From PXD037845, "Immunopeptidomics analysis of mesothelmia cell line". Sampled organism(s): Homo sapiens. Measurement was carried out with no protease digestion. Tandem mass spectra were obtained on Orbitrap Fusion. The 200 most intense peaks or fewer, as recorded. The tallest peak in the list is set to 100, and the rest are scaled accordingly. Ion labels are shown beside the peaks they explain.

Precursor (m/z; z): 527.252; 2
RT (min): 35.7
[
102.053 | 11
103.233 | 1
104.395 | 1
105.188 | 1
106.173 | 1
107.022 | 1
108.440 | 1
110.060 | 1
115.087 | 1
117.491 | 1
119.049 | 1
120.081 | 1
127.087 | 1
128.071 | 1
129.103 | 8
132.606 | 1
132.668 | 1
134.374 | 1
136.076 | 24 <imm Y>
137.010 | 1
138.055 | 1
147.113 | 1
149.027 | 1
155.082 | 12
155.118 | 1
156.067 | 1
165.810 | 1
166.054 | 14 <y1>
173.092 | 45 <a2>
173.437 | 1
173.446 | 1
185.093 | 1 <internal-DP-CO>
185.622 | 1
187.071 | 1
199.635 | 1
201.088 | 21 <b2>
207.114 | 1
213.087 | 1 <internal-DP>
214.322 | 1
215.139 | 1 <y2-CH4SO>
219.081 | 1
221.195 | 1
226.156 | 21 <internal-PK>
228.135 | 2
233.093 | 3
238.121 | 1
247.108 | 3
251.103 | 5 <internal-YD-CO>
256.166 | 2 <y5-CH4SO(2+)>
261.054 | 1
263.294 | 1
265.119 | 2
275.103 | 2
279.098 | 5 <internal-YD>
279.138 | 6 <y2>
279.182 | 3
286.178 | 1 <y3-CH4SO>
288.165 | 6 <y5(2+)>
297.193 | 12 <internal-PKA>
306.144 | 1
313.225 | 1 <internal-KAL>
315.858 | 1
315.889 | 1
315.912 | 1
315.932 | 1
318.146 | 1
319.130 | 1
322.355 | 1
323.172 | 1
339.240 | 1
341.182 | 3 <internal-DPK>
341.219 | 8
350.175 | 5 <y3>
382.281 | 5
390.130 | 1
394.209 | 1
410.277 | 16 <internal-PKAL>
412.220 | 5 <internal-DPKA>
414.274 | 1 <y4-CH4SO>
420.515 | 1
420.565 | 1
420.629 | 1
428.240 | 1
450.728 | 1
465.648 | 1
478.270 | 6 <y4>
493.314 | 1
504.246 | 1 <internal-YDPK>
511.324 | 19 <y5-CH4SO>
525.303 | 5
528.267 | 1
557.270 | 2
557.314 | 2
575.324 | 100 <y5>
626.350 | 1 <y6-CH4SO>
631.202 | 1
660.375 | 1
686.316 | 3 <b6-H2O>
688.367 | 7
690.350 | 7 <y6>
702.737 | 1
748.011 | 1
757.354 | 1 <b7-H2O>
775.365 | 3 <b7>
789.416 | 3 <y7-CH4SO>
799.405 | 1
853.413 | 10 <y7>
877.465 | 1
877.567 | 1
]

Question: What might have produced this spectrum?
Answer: {"AEYDPKALM(ox)": "99%"}

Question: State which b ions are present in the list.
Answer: b2 and b7.

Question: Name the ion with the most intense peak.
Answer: Ion y5 is the peak at m/z 575.324: the last 5 residues (PKALM), charge 1+.